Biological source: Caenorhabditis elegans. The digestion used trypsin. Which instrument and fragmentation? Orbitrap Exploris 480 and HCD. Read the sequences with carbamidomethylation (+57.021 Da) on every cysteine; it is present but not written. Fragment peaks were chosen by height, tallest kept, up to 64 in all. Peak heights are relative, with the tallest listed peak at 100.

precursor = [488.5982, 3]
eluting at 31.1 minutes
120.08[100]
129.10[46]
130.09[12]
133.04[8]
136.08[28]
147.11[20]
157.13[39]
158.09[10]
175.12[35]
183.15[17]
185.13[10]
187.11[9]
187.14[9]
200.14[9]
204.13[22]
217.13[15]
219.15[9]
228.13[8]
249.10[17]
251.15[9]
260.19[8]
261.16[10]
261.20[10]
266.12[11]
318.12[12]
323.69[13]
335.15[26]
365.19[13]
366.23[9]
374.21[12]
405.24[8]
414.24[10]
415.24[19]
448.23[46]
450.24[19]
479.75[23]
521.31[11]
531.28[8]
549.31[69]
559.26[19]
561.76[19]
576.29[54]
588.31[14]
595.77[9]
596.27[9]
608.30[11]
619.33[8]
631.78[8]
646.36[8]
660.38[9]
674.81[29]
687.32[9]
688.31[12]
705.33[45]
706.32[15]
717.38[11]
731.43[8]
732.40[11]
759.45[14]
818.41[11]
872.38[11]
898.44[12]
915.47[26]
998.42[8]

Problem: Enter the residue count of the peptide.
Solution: Number of residues: 12.

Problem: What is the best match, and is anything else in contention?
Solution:
  ALQHVPLEQICR (99%)

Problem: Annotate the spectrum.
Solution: {"175.12": "y1", "335.15": "y2", "448.23": "y3", "576.29": "y4", "705.33": "y5", "818.41": "y6", "915.47": "y7", "185.13": "b2", "450.24": "b4", "549.31": "b5", "646.36": "b6", "323.69": "b6++", "759.45": "b7", "158.09": "y1-NH3", "318.12": "y2-NH3", "559.26": "y4-NH3", "687.32": "y5-H2O", "688.31": "y5-NH3", "898.44": "y7-NH3", "157.13": "a2", "521.31": "a5", "266.12": "int. QH", "365.19": "int. QHV", "133.04": "immonium C(cam)"}

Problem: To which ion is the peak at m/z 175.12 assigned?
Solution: The signal at m/z 175.12 corresponds to y1, namely the last residue (R), charge 1+.